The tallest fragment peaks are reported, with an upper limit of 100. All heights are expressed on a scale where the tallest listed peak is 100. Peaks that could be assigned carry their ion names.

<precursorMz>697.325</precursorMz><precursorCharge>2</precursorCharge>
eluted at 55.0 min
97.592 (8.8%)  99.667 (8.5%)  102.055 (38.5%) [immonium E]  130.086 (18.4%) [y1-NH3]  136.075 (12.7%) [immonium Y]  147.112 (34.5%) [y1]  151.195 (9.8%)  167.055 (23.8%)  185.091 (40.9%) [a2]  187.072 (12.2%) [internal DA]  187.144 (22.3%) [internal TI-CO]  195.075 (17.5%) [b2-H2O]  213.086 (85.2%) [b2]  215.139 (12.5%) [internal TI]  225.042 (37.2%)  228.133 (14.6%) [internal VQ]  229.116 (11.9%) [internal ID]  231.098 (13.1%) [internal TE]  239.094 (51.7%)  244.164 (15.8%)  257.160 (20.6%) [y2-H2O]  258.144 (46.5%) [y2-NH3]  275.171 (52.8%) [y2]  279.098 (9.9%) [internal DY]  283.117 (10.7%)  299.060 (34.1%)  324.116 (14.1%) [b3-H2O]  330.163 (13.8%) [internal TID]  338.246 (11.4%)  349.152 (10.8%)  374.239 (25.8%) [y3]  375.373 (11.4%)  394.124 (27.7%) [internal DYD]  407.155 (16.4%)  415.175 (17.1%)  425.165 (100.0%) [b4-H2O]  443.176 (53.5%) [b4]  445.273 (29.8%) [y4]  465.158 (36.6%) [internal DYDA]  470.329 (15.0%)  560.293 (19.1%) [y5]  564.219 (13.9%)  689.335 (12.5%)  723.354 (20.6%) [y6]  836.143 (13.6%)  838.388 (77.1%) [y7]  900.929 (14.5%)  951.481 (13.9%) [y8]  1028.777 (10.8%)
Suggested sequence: [-17.0265]-QTETIDYDAVQK
Probability: 0.99
Other possibilities: none found
Modified residues: cyclisation to pyroglutamate on the N-terminus
Matched intensity: 72%
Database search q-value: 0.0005
Protein match: Serine hydroxymethyltransferase (glyA, A0A0K2G6K8)
Organism: Nitrospira moscoviensis
Stretches of unproven order: Q1-T2, E3-T4

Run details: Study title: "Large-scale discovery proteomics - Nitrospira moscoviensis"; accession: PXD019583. Material from Nitrospira moscoviensis was analysed. Experimental condition: run type: fraction series; strain: M-1; genome: NZ_CP011801.1; material: cells; medium: NOB mineral salts medium with nitrite; setting: membrane bioreactor, steady state; extract: soluble protein fraction, high pH reversed-phase fractionated; fraction: high pH fraction 1. Proteolysis: trypsin. The measurements were made on Q Exactive.